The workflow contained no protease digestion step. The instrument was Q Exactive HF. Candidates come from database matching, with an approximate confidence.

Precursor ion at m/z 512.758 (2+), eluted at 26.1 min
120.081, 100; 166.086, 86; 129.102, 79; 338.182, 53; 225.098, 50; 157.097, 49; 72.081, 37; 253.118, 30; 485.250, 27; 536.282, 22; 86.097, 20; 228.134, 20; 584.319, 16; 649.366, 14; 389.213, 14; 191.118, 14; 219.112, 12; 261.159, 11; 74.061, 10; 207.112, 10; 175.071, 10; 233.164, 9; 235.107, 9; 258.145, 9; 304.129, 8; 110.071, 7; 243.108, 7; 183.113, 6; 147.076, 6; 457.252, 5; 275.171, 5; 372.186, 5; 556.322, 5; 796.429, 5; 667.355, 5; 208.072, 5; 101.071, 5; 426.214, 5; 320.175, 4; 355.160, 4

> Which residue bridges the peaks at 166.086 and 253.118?
Delta = 87.032; match: serine (S) (residue mass 87.032).

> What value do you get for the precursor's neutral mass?
1023.501 Da, calculated as (m/z − 1.00728) × 2.

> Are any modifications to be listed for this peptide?
No, nothing to report.

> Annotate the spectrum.
166.086 (y1 +F) | 253.118 (y2 +S) | 225.098 (b2 +SH) | 338.182 (b3 +L) | 485.250 (b4 +F) | 584.319 (b5 +V) | 235.107 (y2-H2O) | 320.175 (b3-H2O) | 667.355 (b6-H2O) | 556.322 (a5) | 147.076 (internal SS-CO) | 175.071 (internal SS) | 233.164 (internal LF-CO) | 261.159 (internal LF) | 72.081 (Imm-V) | 74.061 (Imm-T) | 86.097 (Imm-L/I) | 110.071 (Imm-H) | 120.081 (Imm-F)

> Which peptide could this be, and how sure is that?
  SHLFVTSSF 0.99

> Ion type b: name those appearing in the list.
b2, b3, b4 and b5.